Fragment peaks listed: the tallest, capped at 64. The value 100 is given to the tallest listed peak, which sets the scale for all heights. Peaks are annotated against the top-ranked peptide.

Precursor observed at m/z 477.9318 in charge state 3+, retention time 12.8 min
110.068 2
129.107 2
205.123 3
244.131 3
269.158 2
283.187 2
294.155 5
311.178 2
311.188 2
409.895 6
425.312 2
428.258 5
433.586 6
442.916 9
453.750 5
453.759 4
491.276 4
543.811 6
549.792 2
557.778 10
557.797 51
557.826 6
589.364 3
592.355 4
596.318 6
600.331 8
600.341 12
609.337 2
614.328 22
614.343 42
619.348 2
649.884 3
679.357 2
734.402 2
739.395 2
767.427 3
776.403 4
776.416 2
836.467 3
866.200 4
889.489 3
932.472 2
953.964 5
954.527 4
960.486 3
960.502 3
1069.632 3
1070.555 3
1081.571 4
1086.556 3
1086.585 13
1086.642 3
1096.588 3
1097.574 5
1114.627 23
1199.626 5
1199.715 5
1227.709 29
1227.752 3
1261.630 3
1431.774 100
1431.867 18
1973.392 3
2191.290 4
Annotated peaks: y2 (205.12), y7 (739.40), y8 (836.47), b3 (311.18), b6 (596.32), b9(2+) (453.75), b11 (1114.63), b11(2+) (557.80), b12 (1227.71), b12(2+) (614.34), y13-NH3(2+) (679.36), b3-NH3 (294.16), b9-NH3 (889.49), b10-NH3 (960.50), b11-H2O (1096.59), b11-NH3 (1097.57), a3 (283.19), a11 (1086.59), precursor (1431.77), internal-PGR (311.19)
Possible sequences:
* GPRPSTPGRAHLVS, fairly high, 90%
Modifications: none
Elemental formula: C61H102N22O18
Theoretical neutral mass: 1430.7742 Da
Precursor error: -0.5 ppm
Share of listed intensity explained: 59%
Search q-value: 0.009
Protein match: C-C chemokine receptor type 10 (CCR10, P46092)
Protein positions: 149-162
Observed mass: 1430.774 Da
Stretches of unproven order: G1-R3, P4-T6, G8-R9, A10-H11, V13-S14

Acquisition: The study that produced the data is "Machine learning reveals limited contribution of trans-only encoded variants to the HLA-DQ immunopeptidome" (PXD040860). The sample was prepared from Homo sapiens. HLA-DQ affinity purification with SPVL3 antibody from cell pellets, acid elution, offline C18 RP-HPLC fractionation at pH 2 (2-min fractions), with iRT peptides added; nanoLC C18 gradient, TripleTOF 5600, positive mode IDA with CID. Sample conditions: run type: fraction series; strain: IHW09043; material: HLA-homozygous B lymphoblastoid cells; medium: RPMI with 15% fetal bovine serum and sodium pyruvate; extract: HLA-DQ-bound peptides (SPVL3 antibody affinity eluate); fraction: RP-HPLC fraction 16. The workflow contained no protease digestion step. The data come from TripleTOF 5600.